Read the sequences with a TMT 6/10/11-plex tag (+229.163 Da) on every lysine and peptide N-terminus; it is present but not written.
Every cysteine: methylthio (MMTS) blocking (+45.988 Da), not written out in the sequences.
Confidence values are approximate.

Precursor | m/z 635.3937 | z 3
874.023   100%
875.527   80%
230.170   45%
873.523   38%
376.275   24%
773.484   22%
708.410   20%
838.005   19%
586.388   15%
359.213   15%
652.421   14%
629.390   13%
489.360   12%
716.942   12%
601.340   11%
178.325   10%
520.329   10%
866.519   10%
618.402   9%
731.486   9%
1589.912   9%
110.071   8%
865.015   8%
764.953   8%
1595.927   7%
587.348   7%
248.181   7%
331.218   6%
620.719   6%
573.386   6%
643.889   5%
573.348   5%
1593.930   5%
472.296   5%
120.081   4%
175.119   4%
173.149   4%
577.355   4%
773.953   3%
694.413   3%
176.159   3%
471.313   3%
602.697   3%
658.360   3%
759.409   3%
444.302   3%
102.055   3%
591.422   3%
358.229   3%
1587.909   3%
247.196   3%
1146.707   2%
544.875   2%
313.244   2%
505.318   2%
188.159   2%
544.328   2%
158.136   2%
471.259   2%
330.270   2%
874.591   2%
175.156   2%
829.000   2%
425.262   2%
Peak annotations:
y1 +K: 376.275
y2 +I: 489.360
y3 +E: 618.402
y4 +L: 731.486
y5^2 +K: 544.875
y6^2 +G: 573.386
y8^2 +GT: 652.421
y9^2 +E: 716.942
y10^2 +L: 773.484
b1 +E: 359.213
b2 +L: 472.296
b3 +E: 601.340
b4 +G: 658.360
b5 +T: 759.409
b7^2 +GK: 587.348
b8^2 +L: 643.889
b9^2 +E: 708.410
b10^2 +I: 764.953
a1: 331.218
a2: 444.302
a3: 573.348
parent-18^3: 629.390
imm. E: 102.055
intact tag: 230.170
Best candidate: ELEGTGKLEIK
Conf.: 99%
Alternatives: none found
Theoretical neutral mass: 1903.1599 Da | Error: -0.3 ppm | Share of listed intensity explained: 40% | Cleavages seen: 10 of 10 | Protein: Titin (Ttn, A2ASS6) | Species: Mus musculus | Residues whose order the peaks leave open: none

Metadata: The sample was prepared from Mus musculus. Sample details: strain: C57BL/6J; material: quadriceps muscle; extract: TiO2 phosphopeptide enrichment (acetyl-lysine flow-through); sex: female; mixed groups: young, aged, aged + Corylin, pooled reference. Digested with trypsin. Mass spectrometer used: Orbitrap Fusion Lumos.